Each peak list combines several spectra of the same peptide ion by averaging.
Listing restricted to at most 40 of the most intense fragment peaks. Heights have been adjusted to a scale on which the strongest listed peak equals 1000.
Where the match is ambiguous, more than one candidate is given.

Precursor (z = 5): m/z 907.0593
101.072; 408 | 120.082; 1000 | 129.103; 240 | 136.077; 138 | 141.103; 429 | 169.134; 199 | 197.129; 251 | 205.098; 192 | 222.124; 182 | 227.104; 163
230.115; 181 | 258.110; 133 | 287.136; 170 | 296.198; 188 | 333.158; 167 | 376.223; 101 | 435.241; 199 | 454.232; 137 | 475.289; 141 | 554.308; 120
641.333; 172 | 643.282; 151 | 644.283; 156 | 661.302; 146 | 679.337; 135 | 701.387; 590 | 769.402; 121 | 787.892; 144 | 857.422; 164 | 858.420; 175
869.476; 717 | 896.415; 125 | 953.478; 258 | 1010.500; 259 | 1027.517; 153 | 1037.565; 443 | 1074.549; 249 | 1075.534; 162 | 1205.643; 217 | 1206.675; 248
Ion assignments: 376.223 y3, 475.289 y4, 701.387 y6, 869.476 y8, 435.241 y8++, 1037.565 y10, 129.103 y1-H2O, 258.110 int(GEA), 296.198 int(PVV), 333.158 int(FGQ), 454.232 int(PEVQ), 101.072 immonium Q, 120.082 immonium F, 136.077 immonium Y
Leading candidate: GDAHTIGTRPDN[Deamidated]GMLSLGVSYRFGQGEAAPVVAPAPAPAPEVQTK - weak, 60%

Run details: The origin of the sample is Escherichia coli. Method used for fragmentation: HCD.